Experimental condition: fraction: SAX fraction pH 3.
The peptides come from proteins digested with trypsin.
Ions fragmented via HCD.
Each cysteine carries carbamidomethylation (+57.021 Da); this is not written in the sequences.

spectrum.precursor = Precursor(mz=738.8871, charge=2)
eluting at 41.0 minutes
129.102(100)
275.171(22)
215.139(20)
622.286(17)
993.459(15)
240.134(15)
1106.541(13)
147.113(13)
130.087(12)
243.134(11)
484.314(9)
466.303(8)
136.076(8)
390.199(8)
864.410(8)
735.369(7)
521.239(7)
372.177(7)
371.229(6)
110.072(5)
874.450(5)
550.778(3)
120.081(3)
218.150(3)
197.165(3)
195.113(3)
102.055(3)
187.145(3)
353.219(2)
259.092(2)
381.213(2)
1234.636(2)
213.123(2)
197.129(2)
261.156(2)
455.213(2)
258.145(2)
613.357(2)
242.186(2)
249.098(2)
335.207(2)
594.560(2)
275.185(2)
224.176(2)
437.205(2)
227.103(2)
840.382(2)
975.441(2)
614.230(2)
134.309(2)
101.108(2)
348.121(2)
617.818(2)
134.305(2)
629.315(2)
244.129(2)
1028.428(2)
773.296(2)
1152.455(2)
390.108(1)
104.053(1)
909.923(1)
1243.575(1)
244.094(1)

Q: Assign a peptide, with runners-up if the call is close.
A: LEKLEEITMDGAK
Match confidence: 0.99

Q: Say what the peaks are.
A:
immonium K 101.108
immonium E 102.055
immonium M 104.053
y1-H2O 129.102
y1-NH3 130.087
y1 147.113
a2 215.139
y2 218.150
internal-KL 242.186
b2 243.134
internal-DGA 244.094
y3-NH3 258.145
internal-EE 259.092
y3 275.171
internal-TMD 348.121
b3-H2O 353.219
b3 371.229
internal-LEE 372.177
y4 390.199
b4-H2O 466.303
b4 484.314
y5 521.239
b5 613.357
y11^2+ 617.818
y6 622.286
y7 735.369
y8 864.410
y9-H2O 975.441
y9 993.459
y10 1106.541
y11 1234.636

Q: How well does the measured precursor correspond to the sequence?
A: The mass error is +3.7 ppm, as the calculated m/z is 738.8843.

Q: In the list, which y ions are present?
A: y1, y2, y3, y4, y5, y6, y7, y8, y9, y10 and y11.

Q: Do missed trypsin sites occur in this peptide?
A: Total missed: 1 (after K3).